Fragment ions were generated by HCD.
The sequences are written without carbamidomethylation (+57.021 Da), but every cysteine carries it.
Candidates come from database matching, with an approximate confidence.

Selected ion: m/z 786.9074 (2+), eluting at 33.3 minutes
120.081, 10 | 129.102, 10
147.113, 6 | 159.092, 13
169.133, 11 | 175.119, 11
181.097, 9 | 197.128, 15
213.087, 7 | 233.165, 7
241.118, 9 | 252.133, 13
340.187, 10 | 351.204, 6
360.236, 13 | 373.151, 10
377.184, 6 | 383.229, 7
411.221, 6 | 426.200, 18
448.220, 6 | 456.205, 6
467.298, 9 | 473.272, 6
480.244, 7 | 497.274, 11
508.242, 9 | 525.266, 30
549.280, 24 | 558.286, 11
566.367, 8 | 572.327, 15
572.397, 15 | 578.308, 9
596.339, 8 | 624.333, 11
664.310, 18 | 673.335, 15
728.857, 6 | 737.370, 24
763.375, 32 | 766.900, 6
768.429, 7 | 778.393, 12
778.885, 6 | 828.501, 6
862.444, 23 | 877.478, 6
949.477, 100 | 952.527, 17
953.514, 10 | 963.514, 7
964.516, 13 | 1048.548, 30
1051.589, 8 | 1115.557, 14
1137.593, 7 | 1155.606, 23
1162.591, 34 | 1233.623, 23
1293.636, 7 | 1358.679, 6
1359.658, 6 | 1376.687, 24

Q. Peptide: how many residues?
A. Peptide length = 14 residues.

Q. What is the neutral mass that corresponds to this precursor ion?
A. Take the m/z, subtract 1.00728, multiply what remains by 2, and you get 1571.800 Da.

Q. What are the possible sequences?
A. {"[Acetyl]-VPTANVSVVDLTCR": "secure"}

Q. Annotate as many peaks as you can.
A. 175.12 = y1 | 549.28 = y4 | 664.31 = y5 | 763.38 = y6 | 862.44 = y7 | 949.48 = y8 | 1048.55 = y9 | 1162.59 = y10 | 1233.62 = y11 | 340.19 = b3 | 411.22 = b4 | 525.27 = b5 | 624.33 = b6 | 508.24 = b5-NH3 | 383.23 = a4 | 497.27 = a5 | 596.34 = a6 | 778.39 = prec-NH3++

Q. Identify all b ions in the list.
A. b3, b4, b5 and b6.

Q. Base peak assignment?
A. The signal at m/z 949.477 corresponds to y8, namely the last 8 residues (SVVDLTCR), charge 1+.

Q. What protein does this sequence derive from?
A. Glyceraldehyde-3-phosphate dehydrogenase (GAPDH, P04406), residues 235 to 248.